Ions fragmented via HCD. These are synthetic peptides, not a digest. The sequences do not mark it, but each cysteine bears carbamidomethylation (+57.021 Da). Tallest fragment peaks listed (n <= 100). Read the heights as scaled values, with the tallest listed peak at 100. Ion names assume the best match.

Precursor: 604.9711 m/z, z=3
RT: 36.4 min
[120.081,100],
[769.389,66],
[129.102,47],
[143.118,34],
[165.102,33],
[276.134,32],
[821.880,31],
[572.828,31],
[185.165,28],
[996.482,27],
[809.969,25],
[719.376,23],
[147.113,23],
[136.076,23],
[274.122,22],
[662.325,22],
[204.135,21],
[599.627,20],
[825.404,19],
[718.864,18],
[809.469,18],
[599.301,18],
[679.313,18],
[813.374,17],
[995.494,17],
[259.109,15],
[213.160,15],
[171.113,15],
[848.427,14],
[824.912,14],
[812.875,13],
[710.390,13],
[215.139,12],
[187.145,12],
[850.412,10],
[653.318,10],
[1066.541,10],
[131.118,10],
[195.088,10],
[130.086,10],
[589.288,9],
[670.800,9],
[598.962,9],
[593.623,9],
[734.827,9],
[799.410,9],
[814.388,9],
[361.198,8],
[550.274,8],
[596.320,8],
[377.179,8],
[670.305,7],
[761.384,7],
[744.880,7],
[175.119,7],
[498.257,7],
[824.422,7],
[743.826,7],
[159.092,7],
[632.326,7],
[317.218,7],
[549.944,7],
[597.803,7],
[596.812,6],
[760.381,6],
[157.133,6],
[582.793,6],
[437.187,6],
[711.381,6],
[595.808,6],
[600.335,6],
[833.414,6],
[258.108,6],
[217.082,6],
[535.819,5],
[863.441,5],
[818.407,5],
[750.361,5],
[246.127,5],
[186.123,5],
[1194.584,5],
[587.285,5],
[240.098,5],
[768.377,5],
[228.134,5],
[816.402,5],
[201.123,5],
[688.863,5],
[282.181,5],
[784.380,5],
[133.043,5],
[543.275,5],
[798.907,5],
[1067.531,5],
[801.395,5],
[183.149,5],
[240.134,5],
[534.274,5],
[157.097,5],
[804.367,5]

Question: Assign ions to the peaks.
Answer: 147.113 [y1 +K], 204.135 [y2 +G], 317.218 [y3 +I], 719.376 [y6 +CNK], 848.427 [y7 +E], 995.494 [y8 +F], 498.257 [y8²⁺], 1066.541 [y9 +A], 1194.584 [y10 +Q], 597.803 [y10²⁺], 662.325 [y11²⁺ +E], 718.864 [y12²⁺ +L], 769.389 [y13²⁺ +T], 833.414 [y14²⁺ +Q], 276.134 [b2 +FQ], 377.179 [b3 +T], 818.407 [b7], 129.102 [y1-H2O], 130.086 [y1-NH3], 186.123 [y2-H2O], 589.288 [y10-NH3²⁺], 653.318 [y11-H2O²⁺], 760.381 [y13-H2O²⁺], 824.422 [y14-H2O²⁺], 824.912 [y14-NH3²⁺], 259.109 [b2-NH3], 598.962 [p-H2O³⁺], 599.301 [p-NH3³⁺], 120.081 [immonium F], 133.043 [immonium C(cam)]

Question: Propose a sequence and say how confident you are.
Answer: FQTLEQAFECNKIGK
Estimated probability: 99%

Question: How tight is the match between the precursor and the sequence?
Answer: Error in ppm: +2.1 (calculated m/z 604.9698).

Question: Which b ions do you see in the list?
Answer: b2, b3 and b7.

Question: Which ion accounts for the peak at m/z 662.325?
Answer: m/z 662.325 is y11²⁺: the last 11 residues (EQAFECNKIGK), charge 2+.